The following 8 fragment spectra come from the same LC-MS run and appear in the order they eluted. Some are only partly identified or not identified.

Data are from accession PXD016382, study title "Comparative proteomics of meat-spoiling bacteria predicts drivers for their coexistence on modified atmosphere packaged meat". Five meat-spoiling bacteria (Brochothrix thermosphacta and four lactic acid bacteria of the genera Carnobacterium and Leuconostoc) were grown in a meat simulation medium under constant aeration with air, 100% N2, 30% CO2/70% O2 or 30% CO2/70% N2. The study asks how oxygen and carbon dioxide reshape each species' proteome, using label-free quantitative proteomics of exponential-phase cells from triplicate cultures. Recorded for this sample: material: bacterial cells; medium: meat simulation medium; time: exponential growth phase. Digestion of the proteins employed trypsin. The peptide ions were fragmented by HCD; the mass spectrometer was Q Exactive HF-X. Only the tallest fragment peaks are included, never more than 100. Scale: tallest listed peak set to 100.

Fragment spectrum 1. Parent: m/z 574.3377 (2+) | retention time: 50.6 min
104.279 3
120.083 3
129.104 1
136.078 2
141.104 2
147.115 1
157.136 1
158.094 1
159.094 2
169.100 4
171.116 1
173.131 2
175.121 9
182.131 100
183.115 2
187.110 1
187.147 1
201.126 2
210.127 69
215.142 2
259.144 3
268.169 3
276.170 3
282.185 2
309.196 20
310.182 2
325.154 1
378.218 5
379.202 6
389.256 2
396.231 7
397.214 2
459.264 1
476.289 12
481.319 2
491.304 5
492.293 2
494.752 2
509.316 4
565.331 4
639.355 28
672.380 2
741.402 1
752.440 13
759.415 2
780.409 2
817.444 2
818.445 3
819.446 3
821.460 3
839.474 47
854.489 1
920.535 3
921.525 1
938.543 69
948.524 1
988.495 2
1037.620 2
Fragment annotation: -
Possible sequences: unassigned

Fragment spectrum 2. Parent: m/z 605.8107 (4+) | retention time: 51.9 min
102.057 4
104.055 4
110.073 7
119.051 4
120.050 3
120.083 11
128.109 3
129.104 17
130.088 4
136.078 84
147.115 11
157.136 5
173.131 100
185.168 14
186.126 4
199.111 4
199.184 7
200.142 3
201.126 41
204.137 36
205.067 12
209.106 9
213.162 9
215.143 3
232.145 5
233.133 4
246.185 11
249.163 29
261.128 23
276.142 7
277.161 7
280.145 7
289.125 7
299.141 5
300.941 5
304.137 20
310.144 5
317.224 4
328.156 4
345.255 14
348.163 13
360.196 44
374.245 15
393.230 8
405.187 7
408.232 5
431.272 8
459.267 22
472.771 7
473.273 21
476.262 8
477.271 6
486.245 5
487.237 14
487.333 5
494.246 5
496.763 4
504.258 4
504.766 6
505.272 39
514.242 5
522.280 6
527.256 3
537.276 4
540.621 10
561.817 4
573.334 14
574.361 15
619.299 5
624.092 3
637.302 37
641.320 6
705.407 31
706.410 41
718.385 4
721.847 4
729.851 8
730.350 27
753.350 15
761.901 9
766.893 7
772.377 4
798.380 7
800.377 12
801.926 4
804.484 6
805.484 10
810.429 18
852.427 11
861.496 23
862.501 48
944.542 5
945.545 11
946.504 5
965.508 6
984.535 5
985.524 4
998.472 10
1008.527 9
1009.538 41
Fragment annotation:
mz,ion
147.115,y(1) +K
204.137,y(2) +G
408.232,y(4) +GF
537.276,y(5) +E
753.350,y(7) +SE
852.427,y(8) +V
965.508,y(9) +I
718.385,y(13)^2+
761.901,y(14)^2+ +S
810.429,y(15)^2+ +P
540.621,y(15)^3+
209.106,b(2) +HA
280.145,b(3) +A
393.230,b(4) +I
522.280,b(5) +E
637.302,b(6) +D
129.104,y(1)-H2O
130.088,y(1)-NH3
186.126,y(2)-H2O
504.258,b(5)-H2O
299.141,internal-PSN
348.163,internal-YPS
527.256,internal-PSNID
102.057,immonium E
110.073,immonium H
120.083,immonium F
136.078,immonium Y
Possible sequences:
- HAAIEDYPSNIDKIVSEEGFGK picked at isotope +1 99%

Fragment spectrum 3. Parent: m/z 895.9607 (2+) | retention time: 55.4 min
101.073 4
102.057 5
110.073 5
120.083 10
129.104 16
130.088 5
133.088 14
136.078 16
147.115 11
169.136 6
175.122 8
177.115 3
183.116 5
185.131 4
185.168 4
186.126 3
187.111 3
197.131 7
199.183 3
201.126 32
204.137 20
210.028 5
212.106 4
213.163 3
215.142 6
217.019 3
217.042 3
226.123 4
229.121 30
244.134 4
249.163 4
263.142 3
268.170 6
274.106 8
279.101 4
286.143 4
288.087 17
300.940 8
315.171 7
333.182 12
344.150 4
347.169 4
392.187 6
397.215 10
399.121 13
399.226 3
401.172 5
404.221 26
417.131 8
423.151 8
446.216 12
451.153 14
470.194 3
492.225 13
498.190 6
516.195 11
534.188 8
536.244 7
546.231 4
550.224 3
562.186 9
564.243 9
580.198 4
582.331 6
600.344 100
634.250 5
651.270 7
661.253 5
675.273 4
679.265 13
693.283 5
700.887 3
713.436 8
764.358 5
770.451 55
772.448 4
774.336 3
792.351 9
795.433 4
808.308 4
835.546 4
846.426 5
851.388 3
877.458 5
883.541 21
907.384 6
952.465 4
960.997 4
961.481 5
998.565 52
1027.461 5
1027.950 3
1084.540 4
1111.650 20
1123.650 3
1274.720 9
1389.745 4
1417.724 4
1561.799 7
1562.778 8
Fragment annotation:
mz,ion
147.115,y(1) +K
204.137,y(2) +G
333.182,y(3) +E
404.221,y(4) +A
600.344,y(6) +PV
713.436,y(7) +L
770.451,y(8) +G
883.541,y(9) +I
998.565,y(10) +D
1111.650,y(11) +I
1274.720,y(12) +Y
1389.745,y(13) +D
1561.799,y(15) +N(+0.98)G
229.121,b(2) +VE
344.150,b(3) +N(+0.98)
401.172,b(4) +G
679.265,b(6) +DY
792.351,b(7) +I
907.384,b(8) +D
129.104,y(1)-H2O
130.088,y(1)-NH3
186.126,y(2)-H2O
187.111,y(2)-NH3
315.171,y(3)-H2O
582.331,y(6)-H2O
498.190,b(5)-H2O
661.253,b(6)-H2O
774.336,b(7)-H2O
201.126,a(2)
651.270,a(6)
764.358,a(7)
169.136,internal-PV-CO
197.131,internal-PV
268.170,internal-GLP
279.101,internal-DY
286.143,internal-DIG
288.087,internal-N(+0.98)GD
392.187,internal-DYI
397.215,internal-PVAE
399.226,internal-IDIG
417.131,internal-EN(+0.98)GD
451.153,internal-N(+0.98)GDY
102.057,immonium E
136.078,immonium Y
Possible sequences:
- VEN(+0.98)GDYIDIGLPVAEGK picked at isotope +1 90%

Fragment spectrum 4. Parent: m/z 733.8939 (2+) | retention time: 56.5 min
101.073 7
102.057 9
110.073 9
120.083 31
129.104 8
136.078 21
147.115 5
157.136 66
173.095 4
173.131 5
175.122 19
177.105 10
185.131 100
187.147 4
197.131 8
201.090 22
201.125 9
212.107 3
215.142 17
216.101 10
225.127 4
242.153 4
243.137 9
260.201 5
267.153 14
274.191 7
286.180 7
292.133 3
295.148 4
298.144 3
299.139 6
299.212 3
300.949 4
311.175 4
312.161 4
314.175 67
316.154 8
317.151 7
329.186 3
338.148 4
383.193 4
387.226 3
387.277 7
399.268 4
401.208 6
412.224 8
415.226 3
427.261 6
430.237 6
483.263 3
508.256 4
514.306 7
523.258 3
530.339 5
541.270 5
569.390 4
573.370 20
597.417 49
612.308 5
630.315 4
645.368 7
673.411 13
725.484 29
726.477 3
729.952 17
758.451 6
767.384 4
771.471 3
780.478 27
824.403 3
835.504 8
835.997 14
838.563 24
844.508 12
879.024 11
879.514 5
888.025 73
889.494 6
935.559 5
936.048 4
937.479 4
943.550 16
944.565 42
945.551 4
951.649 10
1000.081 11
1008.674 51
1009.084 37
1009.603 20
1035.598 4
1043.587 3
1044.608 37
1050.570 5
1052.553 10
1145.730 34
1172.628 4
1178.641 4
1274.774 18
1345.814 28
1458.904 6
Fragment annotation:
mz,ion
175.122,y(1) +R
530.339,y(4) +ELL
645.368,y(5) +N(+0.98)
758.451,y(6) +I
889.494,y(7) +M
1052.553,y(8) +Y
201.125,b(2) +LS
316.154,b(3) +D
415.226,b(4) +V
298.144,b(3)-H2O
173.131,a(2)
387.226,a(4)
102.057,immonium E
136.078,immonium Y
Possible sequences:
- LSDVYMIN(+0.98)ELLR 90%

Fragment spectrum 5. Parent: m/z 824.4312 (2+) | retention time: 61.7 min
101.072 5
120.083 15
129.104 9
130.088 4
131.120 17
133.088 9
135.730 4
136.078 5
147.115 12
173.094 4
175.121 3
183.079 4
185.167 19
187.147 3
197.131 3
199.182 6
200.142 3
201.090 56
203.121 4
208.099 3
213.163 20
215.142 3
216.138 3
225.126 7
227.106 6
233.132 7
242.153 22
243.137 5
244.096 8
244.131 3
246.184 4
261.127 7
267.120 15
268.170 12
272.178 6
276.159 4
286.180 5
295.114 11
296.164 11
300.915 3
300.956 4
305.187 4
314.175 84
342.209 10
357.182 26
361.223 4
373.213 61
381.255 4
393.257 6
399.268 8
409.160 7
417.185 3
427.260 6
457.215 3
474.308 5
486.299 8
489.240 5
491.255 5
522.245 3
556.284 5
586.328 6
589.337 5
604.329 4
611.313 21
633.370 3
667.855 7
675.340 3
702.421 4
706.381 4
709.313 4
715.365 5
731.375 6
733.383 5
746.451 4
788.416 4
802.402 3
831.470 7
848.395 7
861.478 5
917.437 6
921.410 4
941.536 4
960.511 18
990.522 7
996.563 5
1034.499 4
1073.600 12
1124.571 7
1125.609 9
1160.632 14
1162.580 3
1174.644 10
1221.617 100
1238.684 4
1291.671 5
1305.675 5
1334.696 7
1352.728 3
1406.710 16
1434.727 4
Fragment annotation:
mz,ion
147.115,y(1) +K
246.184,y(2) +V
393.257,y(3) +F
1238.684,y(10)
1352.728,y(11) +N
295.114,b(2) +M(+15.99)F
409.160,b(3) +N
522.245,b(4) +L
129.104,y(1)-H2O
130.088,y(1)-NH3
831.470,y(7)-H2O
267.120,a(2)
342.209,internal-EVI
357.182,internal-NLE
120.083,immonium F
Possible sequences:
- M(+15.99)FNLEFN(+0.98)EVIFVK picked at isotope +1 45%

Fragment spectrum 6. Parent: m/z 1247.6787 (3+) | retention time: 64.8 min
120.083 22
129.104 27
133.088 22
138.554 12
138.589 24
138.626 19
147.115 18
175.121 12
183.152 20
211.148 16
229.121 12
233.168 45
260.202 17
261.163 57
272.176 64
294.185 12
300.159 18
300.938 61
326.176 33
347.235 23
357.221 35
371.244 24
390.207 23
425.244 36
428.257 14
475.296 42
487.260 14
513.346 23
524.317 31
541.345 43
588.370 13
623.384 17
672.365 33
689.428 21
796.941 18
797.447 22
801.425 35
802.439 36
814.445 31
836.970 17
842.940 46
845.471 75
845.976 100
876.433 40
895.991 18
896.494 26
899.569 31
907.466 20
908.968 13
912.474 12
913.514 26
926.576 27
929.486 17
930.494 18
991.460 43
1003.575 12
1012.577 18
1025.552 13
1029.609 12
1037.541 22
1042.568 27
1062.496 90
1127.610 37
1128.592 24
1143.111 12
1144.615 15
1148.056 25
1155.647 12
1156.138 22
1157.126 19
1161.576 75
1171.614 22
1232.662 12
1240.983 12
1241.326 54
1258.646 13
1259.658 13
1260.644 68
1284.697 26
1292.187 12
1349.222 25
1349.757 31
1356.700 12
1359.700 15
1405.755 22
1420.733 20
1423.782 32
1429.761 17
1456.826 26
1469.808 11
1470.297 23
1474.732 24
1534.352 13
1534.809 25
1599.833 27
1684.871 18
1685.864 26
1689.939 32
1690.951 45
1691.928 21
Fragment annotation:
mz,ion
147.115,y(1) +K
260.202,y(2) +I
347.235,y(3) +S
475.296,y(4) +Q
588.370,y(5) +I
689.428,y(6) +T
899.569,y(8) +PI
796.941,y(15)^2+
1689.939,y(16) +P
845.471,y(16)^2+
895.991,y(17)^2+ +T
1155.647,y(22)^2+
357.221,b(3) +KLD
428.257,b(4) +A
541.345,b(5) +I
672.365,b(6) +M
801.425,b(7) +E
929.486,b(8) +Q
1042.568,b(9) +L
1171.614,b(10) +E
1258.646,b(11) +S
129.104,y(1)-H2O
836.970,y(16)-NH3^2+
524.317,b(5)-NH3
912.474,b(8)-NH3
1025.552,b(9)-NH3
908.968,b(17)-H2O^2+
513.346,a(5)
1240.983,parent-NH3^3+
300.159,internal-LDA
120.083,immonium F
797.447,y(15)^2+ M+1
845.976,y(16)^2+ M+1
896.494,y(17)^2+ M+1
930.494,b(8) M+1
1241.326,parent-NH3^3+ M+1
1259.658,b(11) M+1
1690.951,y(16) M+1
Possible sequences:
- KLDAIMEQLESGLGFTTLTPHGGALEEPITIQSIK picked at isotope +3 99%

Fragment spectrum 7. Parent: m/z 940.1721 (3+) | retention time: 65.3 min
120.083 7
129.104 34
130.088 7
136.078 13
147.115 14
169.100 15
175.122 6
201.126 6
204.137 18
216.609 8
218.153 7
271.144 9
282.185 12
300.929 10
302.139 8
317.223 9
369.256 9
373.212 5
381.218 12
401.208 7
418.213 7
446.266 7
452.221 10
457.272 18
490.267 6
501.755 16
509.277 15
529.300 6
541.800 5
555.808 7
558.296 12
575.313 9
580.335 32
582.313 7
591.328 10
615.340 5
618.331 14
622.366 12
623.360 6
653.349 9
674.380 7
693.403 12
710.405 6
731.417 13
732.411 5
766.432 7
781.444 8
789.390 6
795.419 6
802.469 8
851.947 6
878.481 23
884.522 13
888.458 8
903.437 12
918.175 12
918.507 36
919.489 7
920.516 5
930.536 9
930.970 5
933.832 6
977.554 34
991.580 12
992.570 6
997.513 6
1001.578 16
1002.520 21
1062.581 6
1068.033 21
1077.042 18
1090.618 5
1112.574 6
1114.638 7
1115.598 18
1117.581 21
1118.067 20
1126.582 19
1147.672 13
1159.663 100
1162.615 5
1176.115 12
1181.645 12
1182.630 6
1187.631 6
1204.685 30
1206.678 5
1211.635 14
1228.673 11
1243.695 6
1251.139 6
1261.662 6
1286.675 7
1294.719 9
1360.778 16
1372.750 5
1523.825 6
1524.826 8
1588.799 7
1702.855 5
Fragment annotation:
mz,ion
147.115,y(1) +K
204.137,y(2) +G
317.223,y(3) +L
446.266,y(4) +E
575.313,y(5) +E
674.380,y(6) +V
802.469,y(7) +K
930.536,y(8) +Q
1001.578,y(9) +A
1114.638,y(10) +I
1243.695,y(11) +E
622.366,y(11)^2+
1372.750,y(12) +E
1588.799,y(14) +SE
903.437,b(7)
452.221,b(7)^2+
1002.520,b(8) +V
501.755,b(8)^2+
1115.598,b(9) +L
558.296,b(9)^2+
1228.673,b(10) +I
1702.855,b(14)
129.104,y(1)-H2O
130.088,y(1)-NH3
1211.635,b(10)-NH3
1112.574,b(19)-H2O^2+
918.175,parent-CH4SO^3+
933.832,parent-NH3^3+
918.507,parent-CH4SO^3+ M+1
Possible sequences:
- M(+15.99)REDILEVLISEEEIAQKVEELGK picked at isotope +2 99%

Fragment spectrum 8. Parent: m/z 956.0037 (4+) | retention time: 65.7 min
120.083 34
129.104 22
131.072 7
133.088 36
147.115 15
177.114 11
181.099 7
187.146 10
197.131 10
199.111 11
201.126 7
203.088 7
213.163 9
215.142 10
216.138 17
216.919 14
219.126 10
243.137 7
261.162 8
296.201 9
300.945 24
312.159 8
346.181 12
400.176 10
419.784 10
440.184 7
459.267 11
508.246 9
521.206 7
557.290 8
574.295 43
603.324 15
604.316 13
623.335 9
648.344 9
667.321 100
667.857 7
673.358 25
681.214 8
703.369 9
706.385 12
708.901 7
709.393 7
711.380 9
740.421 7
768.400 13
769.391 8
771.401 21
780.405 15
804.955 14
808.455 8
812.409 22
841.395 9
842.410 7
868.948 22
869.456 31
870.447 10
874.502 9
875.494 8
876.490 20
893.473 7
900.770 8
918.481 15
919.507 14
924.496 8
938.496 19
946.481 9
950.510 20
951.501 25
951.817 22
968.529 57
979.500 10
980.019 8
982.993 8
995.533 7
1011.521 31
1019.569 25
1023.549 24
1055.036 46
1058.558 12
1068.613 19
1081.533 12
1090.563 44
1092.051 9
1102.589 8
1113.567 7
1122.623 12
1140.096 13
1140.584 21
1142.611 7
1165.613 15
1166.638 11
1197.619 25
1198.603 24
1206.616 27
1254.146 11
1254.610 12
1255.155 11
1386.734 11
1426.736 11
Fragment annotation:
mz,ion
147.115,y(1) +K
667.321,y(5)
780.405,y(6) +I
893.473,y(7) +I
1206.616,y(10) +PDT
667.857,y(11)^2+ +K
711.380,y(12)^2+ +S
812.409,y(14)^2+ +SD
868.948,y(15)^2+ +L
918.481,y(16)^2+ +V
982.993,y(17)^2+ +E
1011.521,y(18)^2+ +G
1055.036,y(19)^2+ +S
1090.563,y(20)^2+ +A
1140.096,y(21)^2+ +V
1197.619,y(22)^2+ +D
1254.146,y(23)^2+ +I
216.138,b(2) +SK
508.246,b(4) +YE
768.400,b(6) +FL
869.456,b(7) +T
968.529,b(8) +V
1166.638,b(10) +PT
1426.736,b(12) +FI
771.401,b(13)^2+ +D
1142.611,b(21)^2+
129.104,y(1)-H2O
603.324,y(5)-CH4SO
875.494,y(7)-H2O
1058.558,y(20)-CH4SO^2+
1081.533,y(20)-H2O^2+
199.111,b(2)-NH3
181.099,b(3)-H2O^2+
950.510,b(8)-H2O
951.501,b(8)-NH3
648.344,b(11)-H2O^2+
187.146,internal-LT-CO
197.131,internal-VP
201.126,internal-TV
213.163,internal-VL
215.142,internal-LT
261.162,internal-FL
346.181,internal-PTF
440.184,internal-YEF
459.267,internal-PTFI
574.295,internal-PTFID
673.358,internal-PTFIDV
120.083,immonium F
876.490,y(7)-H2O M+1
Possible sequences:
- SKYEFLTVPTFIDVASGEVLSDSKPDTIIPFM(+15.99)EK picked at isotope +1 98%